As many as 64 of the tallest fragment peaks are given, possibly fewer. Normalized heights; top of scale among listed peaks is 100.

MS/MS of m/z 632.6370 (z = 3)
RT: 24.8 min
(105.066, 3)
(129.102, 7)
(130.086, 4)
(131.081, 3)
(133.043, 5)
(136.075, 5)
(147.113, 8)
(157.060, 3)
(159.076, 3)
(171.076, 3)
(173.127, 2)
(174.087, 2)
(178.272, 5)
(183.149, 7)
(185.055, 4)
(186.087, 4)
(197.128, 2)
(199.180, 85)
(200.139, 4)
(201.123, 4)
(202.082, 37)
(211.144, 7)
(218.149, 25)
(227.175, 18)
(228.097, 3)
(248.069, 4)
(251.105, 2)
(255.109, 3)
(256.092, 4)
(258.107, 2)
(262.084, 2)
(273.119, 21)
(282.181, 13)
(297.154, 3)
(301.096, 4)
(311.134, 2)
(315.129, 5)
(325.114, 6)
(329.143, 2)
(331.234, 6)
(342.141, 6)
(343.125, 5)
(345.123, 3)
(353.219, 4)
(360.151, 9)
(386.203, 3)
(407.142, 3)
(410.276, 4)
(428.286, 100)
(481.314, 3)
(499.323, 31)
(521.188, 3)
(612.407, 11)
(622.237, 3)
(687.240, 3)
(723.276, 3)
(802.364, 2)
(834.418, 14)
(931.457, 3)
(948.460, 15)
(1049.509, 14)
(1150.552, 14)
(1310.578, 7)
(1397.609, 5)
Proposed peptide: IISNASC[+57.0215]TTNC[+119.0041]LAPLAK (confidence 0.90)
Modifications: carbamidomethylation on C7 and cysteinylation on C11
Chemical formula: C77H134N22O27S3
Explained intensity: 81%
Bond coverage: 11 of 16
Source protein: Glyceraldehyde-3-phosphate dehydrogenase (GAPDH, P04406)
Organism: Homo sapiens
Measured neutral mass: 1894.889 Da
Fragment ions:
y1	147.113
y2	218.149
y3	331.234
y4	428.286
y5	499.323
y6	612.407
y7	834.418
y9	1049.509
y10	1150.552
y11	1310.578
b2	227.175
y1-H2O	129.102
y1-NH3	130.086
y2-H2O	200.139
y2-NH3	201.123
y4-H2O	410.276
a2	199.180
internal-AS-CO	131.081
internal-AS	159.076
internal-SN-CO	174.087
internal-PL-CO	183.149
internal-NA	186.087
internal-SN	202.082
internal-PL	211.144
internal-SC[+57.0215]	248.069
internal-SNA-H2O	255.109
internal-C[+57.0215]T	262.084
internal-SNA	273.119
internal-LAP	282.181
internal-APLA	353.219
internal-SNAS	360.151
internal-ISNA	386.203
internal-C[+119.0041]LA	407.142
Imm-C(cam)	133.043

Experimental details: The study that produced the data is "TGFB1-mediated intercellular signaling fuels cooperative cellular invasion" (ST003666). Material from Homo sapiens was analysed. The study asks how leader and follower cell subpopulations, isolated from a collectively invading cancer cell population by image-guided selection (SaGA), communicate during cooperative invasion. Conditioned media from the two subpopulations were compared by label-free proteomics to define differences in their secreted proteins. Sample details: material: conditioned medium; strain: follower subpopulation. The digestion used trypsin. Data were collected with HCD fragmentation on Thermo Orbitrap Fusion Lumos Tribrid.